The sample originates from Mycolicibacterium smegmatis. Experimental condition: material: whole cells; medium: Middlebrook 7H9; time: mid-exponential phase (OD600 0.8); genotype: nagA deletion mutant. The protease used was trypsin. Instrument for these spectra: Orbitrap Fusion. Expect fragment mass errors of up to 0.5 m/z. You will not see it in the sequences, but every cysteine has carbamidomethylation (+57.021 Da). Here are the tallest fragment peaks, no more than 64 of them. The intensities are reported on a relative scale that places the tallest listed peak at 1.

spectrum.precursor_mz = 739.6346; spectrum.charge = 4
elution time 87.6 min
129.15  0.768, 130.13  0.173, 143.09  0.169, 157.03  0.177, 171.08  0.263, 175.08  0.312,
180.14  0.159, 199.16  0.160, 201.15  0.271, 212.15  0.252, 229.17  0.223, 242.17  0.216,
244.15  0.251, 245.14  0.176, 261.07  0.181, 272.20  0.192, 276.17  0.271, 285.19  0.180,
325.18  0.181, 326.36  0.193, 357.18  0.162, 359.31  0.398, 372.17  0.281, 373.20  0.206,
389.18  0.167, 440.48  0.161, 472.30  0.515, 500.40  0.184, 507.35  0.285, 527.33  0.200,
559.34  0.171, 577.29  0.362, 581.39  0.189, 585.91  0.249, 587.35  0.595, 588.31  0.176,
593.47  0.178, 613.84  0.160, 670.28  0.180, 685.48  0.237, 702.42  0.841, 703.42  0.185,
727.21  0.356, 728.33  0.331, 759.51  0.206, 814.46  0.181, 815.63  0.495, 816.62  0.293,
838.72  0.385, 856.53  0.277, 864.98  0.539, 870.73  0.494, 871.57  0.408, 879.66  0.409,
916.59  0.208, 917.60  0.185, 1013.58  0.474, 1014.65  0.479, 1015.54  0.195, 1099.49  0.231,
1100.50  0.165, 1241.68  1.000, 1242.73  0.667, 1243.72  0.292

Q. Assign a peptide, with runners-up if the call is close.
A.
1. IDKGLAEEADGVQLM[Oxidation]KPMPTLDDLLAR (confidence 0.90)
2. IDKGLAEEADGVQLMKPM[Oxidation]PTLDDLLAR (confidence 0.05)

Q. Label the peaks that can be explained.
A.
| m/z | ion |
|---|---|
| 157.03 | y(1)-H2O |
| 175.08 | y(1) |
| 180.14 | y(3) 2+ |
| 201.15 | a(2) |
| 229.17 | b(2) |
| 357.18 | b(3) |
| 359.31 | y(3) |
| 472.30 | y(4) |
| 507.35 | y(9) 2+ |
| 527.33 | b(5) |
| 581.39 | b(6)-NH3 |
| 587.35 | y(5) |
| 588.31 | y(5) iso1 |
| 702.42 | y(6) |
| 703.42 | y(6) iso1 |
| 815.63 | y(14) 2+ or y(7) |
| 856.53 | b(8) |
| 879.66 | y(15) 2+ |
| 916.59 | y(8) |
| 1013.58 | y(9) |
| 1099.49 | b(11) |
| 1100.50 | b(11) iso1 |
| 1241.68 | y(11) |

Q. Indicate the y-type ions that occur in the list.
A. y1, y3, y4, y5, y6, y8, y9, y11 and y15.

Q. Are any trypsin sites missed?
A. No cut occurred after K3, so the count is 1.

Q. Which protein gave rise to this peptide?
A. Fructose-bisphosphate aldolase class 1 (MSMEG_3507, A0QY23), residues 104 to 130.